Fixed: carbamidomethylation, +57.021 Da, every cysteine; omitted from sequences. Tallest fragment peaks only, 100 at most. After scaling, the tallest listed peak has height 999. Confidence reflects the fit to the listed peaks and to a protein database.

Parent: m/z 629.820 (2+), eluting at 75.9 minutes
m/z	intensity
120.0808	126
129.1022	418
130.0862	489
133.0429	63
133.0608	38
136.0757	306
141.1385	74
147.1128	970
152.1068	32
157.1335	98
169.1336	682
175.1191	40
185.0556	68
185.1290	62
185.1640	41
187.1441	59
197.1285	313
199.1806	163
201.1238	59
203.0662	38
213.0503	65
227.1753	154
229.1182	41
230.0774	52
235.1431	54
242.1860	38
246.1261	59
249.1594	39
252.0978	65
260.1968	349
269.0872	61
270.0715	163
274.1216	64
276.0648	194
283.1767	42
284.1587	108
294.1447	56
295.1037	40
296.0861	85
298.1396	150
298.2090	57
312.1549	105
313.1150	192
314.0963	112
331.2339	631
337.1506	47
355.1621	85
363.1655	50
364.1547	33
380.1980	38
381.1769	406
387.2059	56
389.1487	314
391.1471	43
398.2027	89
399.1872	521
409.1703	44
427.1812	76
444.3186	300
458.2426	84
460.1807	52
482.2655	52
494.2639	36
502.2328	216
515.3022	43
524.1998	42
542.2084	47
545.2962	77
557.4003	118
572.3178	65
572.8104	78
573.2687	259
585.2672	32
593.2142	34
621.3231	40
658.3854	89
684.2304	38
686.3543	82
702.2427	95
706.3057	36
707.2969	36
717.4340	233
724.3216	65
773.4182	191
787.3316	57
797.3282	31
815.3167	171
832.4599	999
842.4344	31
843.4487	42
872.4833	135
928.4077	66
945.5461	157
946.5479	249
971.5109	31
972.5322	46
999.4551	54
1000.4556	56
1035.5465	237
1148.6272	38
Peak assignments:
ion	m/z
y1	147.1128
y2	260.1968
y3	331.2339
y4	444.3186
y5	557.4003
y6	717.4340
y7	832.4599
y8	945.5461
b2	213.0503
b3	314.0963
b4	427.1812
b5	542.2084
b6	702.2427
b7	815.3167
b8	928.4077
b9	999.4551
y1-H2O	129.1022
y1-NH3	130.0862
y2-H2O	242.1860
b3-H2O	296.0861
b4-H2O	409.1703
b5-H2O	524.1998
b6-H2O	684.2304
a2	185.0556
a4	399.1872
a7	787.3316
internal-N(-nh3)TI-H2O	294.1447
internal-N(-nh3)TI	312.1549
internal-CII	387.2059
internal-IDC	389.1487
internal-CIIA	458.2426
internal-IDCI	502.2328
imm. C(cam)	133.0429
b9 iso1	1000.4556
Possible identities:
1. DN(-nh3)TIDCIIAIK, 55%

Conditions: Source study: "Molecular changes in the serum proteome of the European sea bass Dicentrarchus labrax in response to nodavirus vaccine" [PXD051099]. The sample analysed here came from Dicentrarchus labrax. Sample details: material: blood serum. Proteins were subjected to digestion with trypsin. The instrument in this experiment was Orbitrap Exploris 480.